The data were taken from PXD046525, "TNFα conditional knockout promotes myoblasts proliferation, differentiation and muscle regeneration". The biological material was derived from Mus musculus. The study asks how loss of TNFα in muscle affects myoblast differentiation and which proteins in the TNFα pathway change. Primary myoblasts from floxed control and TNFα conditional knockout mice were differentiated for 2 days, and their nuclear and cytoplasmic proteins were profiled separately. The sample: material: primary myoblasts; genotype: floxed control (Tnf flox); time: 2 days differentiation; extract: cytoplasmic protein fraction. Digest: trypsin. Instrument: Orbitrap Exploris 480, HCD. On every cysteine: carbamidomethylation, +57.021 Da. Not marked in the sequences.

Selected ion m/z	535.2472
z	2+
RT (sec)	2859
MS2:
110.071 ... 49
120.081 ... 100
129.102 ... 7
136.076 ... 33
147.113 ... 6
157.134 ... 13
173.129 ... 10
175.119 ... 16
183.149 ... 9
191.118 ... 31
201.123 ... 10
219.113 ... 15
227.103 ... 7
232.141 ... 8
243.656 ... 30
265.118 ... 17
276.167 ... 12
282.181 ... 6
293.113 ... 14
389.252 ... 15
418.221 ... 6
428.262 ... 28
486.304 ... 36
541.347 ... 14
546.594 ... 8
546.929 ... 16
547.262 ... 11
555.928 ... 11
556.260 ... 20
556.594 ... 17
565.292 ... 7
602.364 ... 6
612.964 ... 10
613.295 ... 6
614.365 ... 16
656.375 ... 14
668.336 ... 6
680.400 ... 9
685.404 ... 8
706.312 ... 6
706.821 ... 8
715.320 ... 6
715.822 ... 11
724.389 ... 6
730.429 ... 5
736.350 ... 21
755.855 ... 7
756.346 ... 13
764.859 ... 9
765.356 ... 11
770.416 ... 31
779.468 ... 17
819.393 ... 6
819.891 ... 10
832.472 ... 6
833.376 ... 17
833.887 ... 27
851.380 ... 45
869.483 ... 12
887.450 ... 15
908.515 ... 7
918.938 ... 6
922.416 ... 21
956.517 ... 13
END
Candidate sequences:
1. FADGNFWGR (prob. 99%)
Mods: none
Calculated mass: 1068.4777 Da
Precursor error: +2.0 ppm
Explained intensity: 29%
Bonds covered: 7 of 8
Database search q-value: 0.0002
Source protein: Ornithine aminotransferase, mitochondrial (Oat, P29758)
Position in protein: 172-180
Observed mass: 1068.480 Da
Cleavage: one end was not made by the enzyme
Stretches of unproven order: G4-N5
Peak identities: 120.081 (imm. F), 175.119 (y1), 191.118 (a2), 219.113 (b2), 232.141 (y2), 418.221 (y3), 565.292 (y4), 736.350 (y6), 833.376 (y7-18), 851.380 (y7), 922.416 (y8)